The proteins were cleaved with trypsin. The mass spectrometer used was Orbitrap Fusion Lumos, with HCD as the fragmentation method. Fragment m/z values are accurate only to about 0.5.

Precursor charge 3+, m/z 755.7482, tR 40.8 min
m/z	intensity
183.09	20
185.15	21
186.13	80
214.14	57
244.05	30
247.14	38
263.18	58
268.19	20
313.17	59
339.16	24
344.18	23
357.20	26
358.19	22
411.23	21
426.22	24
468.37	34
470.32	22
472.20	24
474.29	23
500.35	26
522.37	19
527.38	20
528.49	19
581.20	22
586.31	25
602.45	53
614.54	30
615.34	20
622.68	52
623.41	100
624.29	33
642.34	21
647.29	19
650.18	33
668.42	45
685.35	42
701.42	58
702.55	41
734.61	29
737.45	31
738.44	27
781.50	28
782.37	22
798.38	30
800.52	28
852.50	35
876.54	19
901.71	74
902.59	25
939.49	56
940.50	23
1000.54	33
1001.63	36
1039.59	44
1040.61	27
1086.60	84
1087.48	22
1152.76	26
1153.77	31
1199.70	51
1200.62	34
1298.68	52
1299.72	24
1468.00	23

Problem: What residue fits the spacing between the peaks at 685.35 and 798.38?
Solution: Taking the difference yields 113.03, in agreement with leucine or isoleucine (L/I), residue mass 113.08.

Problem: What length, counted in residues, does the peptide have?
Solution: A total of 23 residues.

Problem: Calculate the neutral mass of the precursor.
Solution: 2264.223 Da. Working: subtract the proton mass 1.00728 from the m/z, then multiply by 3.

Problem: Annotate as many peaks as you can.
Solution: 186.13 a2, 214.14 b2, 527.38 y5-H2O, 586.31 b6, 602.45 y6, 685.35 b7, 701.42 y7, 734.61 y15^2, 798.38 b8, 800.52 y8, 901.71 y9, 902.59 y9+i, 1000.54 y10, 1001.63 b21-H2O^2, 1468.00 y15

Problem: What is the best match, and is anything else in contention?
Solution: NVDGEAVIPIGAEVTVVGIEGVK
Certainty: 99%

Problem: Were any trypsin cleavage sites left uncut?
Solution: Zero.

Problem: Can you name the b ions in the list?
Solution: b2, b6, b7 and b8.